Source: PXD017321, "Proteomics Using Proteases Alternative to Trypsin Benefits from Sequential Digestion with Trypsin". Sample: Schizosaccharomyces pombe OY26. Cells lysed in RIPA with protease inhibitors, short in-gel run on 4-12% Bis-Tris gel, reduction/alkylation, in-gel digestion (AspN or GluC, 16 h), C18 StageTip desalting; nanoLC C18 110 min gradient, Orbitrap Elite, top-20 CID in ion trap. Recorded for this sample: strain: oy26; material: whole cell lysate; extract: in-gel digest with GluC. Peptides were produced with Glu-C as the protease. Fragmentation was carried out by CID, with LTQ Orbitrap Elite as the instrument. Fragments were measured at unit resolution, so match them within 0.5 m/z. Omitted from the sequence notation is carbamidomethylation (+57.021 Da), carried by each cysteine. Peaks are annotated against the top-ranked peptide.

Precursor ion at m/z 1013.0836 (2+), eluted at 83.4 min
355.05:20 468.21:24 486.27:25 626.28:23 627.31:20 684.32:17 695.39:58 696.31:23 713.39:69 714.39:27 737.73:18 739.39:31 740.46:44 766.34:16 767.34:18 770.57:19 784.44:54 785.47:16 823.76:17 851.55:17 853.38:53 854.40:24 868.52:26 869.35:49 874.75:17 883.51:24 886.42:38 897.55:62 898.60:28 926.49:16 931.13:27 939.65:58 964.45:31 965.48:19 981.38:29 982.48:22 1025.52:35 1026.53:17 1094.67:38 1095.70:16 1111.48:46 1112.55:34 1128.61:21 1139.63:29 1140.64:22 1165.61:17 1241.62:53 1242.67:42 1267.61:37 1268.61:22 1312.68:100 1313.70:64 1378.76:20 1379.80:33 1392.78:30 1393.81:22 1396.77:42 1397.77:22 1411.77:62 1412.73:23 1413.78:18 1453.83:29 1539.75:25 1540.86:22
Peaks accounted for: y(8)+ at 886.42; y(10)+ at 1128.61; y(11)+ at 1241.62; y(12)+ at 1312.68; y(13)+ at 1411.77; y(14)+ at 1539.75; y(14)++ at 770.57; b(5)+ at 486.27; b(7)+ at 713.39; b(8)+ at 784.44; b(9)+ at 897.55; b(10)+ at 1025.52; b(11)+ at 1139.63; b(12)+ at 1267.61; b(13)+ at 1396.77; b(14)+ at 1453.83; b(18)++ at 939.65; y(8)-H2O+ at 868.52; b(4)-H2O+ at 355.05; b(5)-H2O+ at 468.21; b(7)-H2O+ at 695.39; b(8)-H2O+ at 766.34; b(8)-NH3+ at 767.34; b(13)-H2O+ at 1378.76; b(7)+ 13C at 714.39; b(8)+ 13C at 785.47; b(9)+ 13C at 898.60; b(10)+ 13C at 1026.53; b(11)+ 13C at 1140.64; y(11)+ 13C at 1242.67; b(12)+ 13C at 1268.61; y(12)+ 13C at 1313.70; b(13)+ 13C at 1397.77; y(13)+ 13C at 1412.73; y(14)+ 13C at 1540.86
Possible peptides:
  LTSAIKVALQNKEGPTLIE | high, 99%
Modified residues: none; Chemical formula: C90H157N23O29; Theoretical neutral mass: 2024.1518 Da; Precursor error: +0.4 ppm; Backbone bonds with an ion: 11 of 18; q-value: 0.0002; From protein: Probable pyruvate decarboxylase Pdc101 (pdc101, Q92345); Protein positions: 520-538; Observed mass: 2024.153 Da; Order not fixed by the main ion series: L1-I5, P15-I18